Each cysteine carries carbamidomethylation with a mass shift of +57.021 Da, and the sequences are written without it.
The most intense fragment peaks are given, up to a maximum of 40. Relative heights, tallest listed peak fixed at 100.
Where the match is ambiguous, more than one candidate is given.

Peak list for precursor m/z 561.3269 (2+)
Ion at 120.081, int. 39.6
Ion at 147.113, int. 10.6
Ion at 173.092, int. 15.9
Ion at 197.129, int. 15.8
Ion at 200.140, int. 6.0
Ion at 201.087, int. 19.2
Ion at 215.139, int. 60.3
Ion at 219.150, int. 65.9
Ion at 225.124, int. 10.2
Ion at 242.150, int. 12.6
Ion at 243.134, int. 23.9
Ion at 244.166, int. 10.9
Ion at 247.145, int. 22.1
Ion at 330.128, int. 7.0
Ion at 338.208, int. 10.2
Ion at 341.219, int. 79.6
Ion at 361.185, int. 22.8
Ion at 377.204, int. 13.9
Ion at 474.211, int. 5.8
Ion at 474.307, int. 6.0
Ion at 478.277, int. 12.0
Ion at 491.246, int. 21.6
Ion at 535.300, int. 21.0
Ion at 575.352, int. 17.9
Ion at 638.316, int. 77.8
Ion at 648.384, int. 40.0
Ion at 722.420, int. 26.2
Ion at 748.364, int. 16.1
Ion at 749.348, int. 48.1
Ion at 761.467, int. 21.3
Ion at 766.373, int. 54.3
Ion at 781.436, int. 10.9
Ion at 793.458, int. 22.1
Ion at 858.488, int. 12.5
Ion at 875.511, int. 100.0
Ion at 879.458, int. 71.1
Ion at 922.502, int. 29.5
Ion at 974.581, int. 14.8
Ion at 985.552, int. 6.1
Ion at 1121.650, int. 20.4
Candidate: FVNLGIHPPK
Match confidence: confident
Lower-ranked matches: none close
Elemental formula: C54H84N14O12
Calculated mass: 1120.6393 Da
Intensity explained: 44%
Cleavages seen: 8 of 9
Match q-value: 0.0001
Annotated peaks:
Ion at 120.081, int. 39.6 <imm F>
Ion at 147.113, int. 10.6 <y1>
Ion at 173.092, int. 15.9 <none>
Ion at 197.129, int. 15.8 <none>
Ion at 200.140, int. 6.0 <none>
Ion at 201.087, int. 19.2 <none>
Ion at 215.139, int. 60.3 <none>
Ion at 219.150, int. 65.9 <a2>
Ion at 225.124, int. 10.2 <none>
Ion at 242.150, int. 12.6 <none>
Ion at 243.134, int. 23.9 <none>
Ion at 244.166, int. 10.9 <y2>
Ion at 247.145, int. 22.1 <b2>
Ion at 330.128, int. 7.0 <none>
Ion at 338.208, int. 10.2 <none>
Ion at 341.219, int. 79.6 <y3>
Ion at 361.185, int. 22.8 <b3>
Ion at 377.204, int. 13.9 <none>
Ion at 474.211, int. 5.8 <none>
Ion at 474.307, int. 6.0 <none>
Ion at 478.277, int. 12.0 <y4>
Ion at 491.246, int. 21.6 <none>
Ion at 535.300, int. 21.0 <none>
Ion at 575.352, int. 17.9 <none>
Ion at 638.316, int. 77.8 <none>
Ion at 648.384, int. 40.0 <y6>
Ion at 722.420, int. 26.2 <none>
Ion at 748.364, int. 16.1 <none>
Ion at 749.348, int. 48.1 <none>
Ion at 761.467, int. 21.3 <y7>
Ion at 766.373, int. 54.3 <none>
Ion at 781.436, int. 10.9 <b7>
Ion at 793.458, int. 22.1 <none>
Ion at 858.488, int. 12.5 <y8-NH3>
Ion at 875.511, int. 100.0 <y8>
Ion at 879.458, int. 71.1 <none>
Ion at 922.502, int. 29.5 <none>
Ion at 974.581, int. 14.8 <y9>
Ion at 985.552, int. 6.1 <none>
Ion at 1121.650, int. 20.4 <prec>

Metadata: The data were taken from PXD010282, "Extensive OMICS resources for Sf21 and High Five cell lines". The study covers Spodoptera frugiperda and Trichoplusia ni. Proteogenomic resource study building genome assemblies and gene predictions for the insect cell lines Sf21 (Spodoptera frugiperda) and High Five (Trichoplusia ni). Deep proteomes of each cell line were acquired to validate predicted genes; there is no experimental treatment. The sample: strain: High Five; material: cells; extract: tryptic peptides, high pH reversed-phase prefractionated; method: MaxQuant Andromeda peak list, HCD FTMS. Peptides were generated by digestion with trypsin. Processing: isotope clusters collapsed and converted to charge 1; other peaks left as measured.